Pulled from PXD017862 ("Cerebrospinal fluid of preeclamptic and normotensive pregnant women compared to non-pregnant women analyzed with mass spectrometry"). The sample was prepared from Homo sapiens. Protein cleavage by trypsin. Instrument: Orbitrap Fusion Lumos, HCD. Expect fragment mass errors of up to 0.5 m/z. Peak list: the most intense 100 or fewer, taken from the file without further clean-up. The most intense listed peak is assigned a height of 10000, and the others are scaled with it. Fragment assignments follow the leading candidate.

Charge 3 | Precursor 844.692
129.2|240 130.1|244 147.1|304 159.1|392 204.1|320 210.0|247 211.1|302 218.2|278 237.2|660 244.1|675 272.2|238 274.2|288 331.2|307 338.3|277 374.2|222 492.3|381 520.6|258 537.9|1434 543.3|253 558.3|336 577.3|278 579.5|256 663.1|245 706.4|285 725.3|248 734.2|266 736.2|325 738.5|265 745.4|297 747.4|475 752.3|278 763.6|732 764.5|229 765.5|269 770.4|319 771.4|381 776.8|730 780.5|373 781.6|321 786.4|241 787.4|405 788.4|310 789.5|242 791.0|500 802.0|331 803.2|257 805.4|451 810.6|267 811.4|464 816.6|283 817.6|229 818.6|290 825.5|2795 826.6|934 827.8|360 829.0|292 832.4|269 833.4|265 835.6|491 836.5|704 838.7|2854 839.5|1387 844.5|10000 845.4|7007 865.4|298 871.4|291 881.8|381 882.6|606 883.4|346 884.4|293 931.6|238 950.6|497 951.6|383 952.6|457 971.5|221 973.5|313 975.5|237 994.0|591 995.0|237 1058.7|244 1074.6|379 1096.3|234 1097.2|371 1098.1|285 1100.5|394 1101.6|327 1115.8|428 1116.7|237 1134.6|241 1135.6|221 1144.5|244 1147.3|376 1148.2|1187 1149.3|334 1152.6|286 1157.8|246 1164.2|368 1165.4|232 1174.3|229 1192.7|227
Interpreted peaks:
492.3,y(3) +WMR
736.2,y(5) +ED
865.4,y(6) +E
1152.6,y(9) +SLS
776.8,y(12)(2+) +ERD
825.5,y(13)(2+) +P
881.8,y(14)(2+) +L
950.6,y(15)(2+) +H
994.0,y(16)(2+) +S
1058.7,y(17)(2+) +E
1144.5,y(19)(2+) +GD
734.2,b(13)(2+)
791.0,b(14)(2+) +L
752.3,b(7)-18
838.7,p-18(3+)
159.1,imm(W)
Candidates:
1) EN(deam)GDESHLPERDSLSEEDWMR | very likely
Formula: C103H154N30O43S
Theoretical neutral mass: 2531.0507 Da
Bond coverage: 13 of 20
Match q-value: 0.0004
From protein: Secretogranin-2 (SCG2, P13521)
Location: 92-112
Organism: Homo sapiens
Neutral mass: 2531.054 Da
Residues whose order the peaks leave open: E1-N2, G3-D4, E10-D12, E17-D18, W19-R21